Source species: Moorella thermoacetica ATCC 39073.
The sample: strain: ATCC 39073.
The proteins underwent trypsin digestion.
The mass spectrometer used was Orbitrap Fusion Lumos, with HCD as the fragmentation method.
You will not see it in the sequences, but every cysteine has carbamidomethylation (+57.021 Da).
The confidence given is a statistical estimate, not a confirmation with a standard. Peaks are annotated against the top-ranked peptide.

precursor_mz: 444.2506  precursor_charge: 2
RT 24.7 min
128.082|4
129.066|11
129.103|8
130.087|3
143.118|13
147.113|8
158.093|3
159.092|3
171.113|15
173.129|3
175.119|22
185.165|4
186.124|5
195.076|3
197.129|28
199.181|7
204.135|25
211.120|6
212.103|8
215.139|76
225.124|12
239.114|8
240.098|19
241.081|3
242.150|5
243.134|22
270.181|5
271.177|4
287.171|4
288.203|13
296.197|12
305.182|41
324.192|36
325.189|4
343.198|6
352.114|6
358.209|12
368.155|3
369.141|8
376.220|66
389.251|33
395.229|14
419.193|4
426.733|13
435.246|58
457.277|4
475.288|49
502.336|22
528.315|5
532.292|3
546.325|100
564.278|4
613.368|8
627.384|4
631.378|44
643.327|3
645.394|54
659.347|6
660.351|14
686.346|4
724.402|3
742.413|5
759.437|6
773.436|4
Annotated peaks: 435.246 prec-H2O 2+, 631.378 y5, 389.251 y3, 502.336 y4, 175.119 y1, 240.098 b2-NH3, 288.203 y2, 369.141 b3-NH3, 239.114 b2-H2O, 613.368 y5-H2O, 759.437 y6, 742.413 y6-NH3, 271.177 y2-NH3, 368.155 b3-H2O, 158.093 y1-NH3
Peptide call: QQELTLR
ID confidence: 99%
Calculated mass: 886.4872 Da | Explained intensity: 25% | Backbone bonds with an ion: 6 of 6 | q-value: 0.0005 | Order taken from the database: none
Another precursor seems to contribute: ELVAVATGK/2 at m/z 444.26, with 147.113 y1, 204.135 y2, 243.134 b2, 305.182 y3, 376.220 y4, 475.288 y5, 546.325 y6, 645.394 y7